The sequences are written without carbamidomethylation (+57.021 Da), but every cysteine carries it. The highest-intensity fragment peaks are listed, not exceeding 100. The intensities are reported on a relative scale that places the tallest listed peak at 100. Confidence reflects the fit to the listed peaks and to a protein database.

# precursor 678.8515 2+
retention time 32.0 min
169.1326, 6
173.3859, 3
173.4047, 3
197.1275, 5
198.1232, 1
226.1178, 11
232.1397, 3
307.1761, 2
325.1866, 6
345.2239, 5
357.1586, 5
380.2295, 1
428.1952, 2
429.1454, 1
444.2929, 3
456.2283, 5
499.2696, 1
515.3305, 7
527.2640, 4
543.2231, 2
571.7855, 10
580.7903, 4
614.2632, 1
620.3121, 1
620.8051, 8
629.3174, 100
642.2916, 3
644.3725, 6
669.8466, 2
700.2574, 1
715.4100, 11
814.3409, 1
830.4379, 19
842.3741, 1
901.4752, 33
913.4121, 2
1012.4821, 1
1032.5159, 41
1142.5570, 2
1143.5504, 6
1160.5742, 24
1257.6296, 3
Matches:
#1 VPQMADAEAVLGR [99%]
Mods: none | Chemical formula: C57H97N17O19S | Calculated mass: 1355.6867 Da | Precursor error: +1.3 ppm | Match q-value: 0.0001 | Protein match: Hydroxymethylglutaryl-CoA lyase YngG (yngG2, A0A0D8FUS3) | Location: 55-67 | Measured neutral mass: 1355.688 Da | Order not shown by the fragments: G12-R13
Assignments: 169.1326 is a_2; 197.1275 is b_2; 198.1232 is int PQ-CO; 226.1178 is int PQ; 232.1397 is y_2; 307.1761 is b_3-H2O; 325.1866 is b_3; 345.2239 is y_3; 357.1586 is int PQM; 428.1952 is int PQMA; 444.2929 is y_4; 456.2283 is b_4; 499.2696 is a_5; 515.3305 is y_5; 527.2640 is b_5; 543.2231 is int PQMAD; 571.7855 is y_11-H2O^2; 580.7903 is y_11^2; 614.2632 is int PQMADA; 620.3121 is y_12-H2O^2; 620.8051 is y_12-NH3^2; 629.3174 is y_12^2; 642.2916 is b_6; 644.3725 is y_6; 669.8466 is precursor-H2O^2; 715.4100 is y_7; 830.4379 is y_8; 842.3741 is b_8; 901.4752 is y_9; 913.4121 is b_9; 1012.4821 is b_10; 1032.5159 is y_10; 1142.5570 is y_11-H2O; 1143.5504 is y_11-NH3; 1160.5742 is y_11; 1257.6296 is y_12

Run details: The sample originates from Ferrimicrobium acidiphilum DSM 19497. Sample conditions: run type: fraction series; strain: DSM 19497; material: cells; fraction: basic reverse phase fraction 08. Cleavage enzyme: trypsin. The instrument in this experiment was Orbitrap Fusion; ions were fragmented by HCD.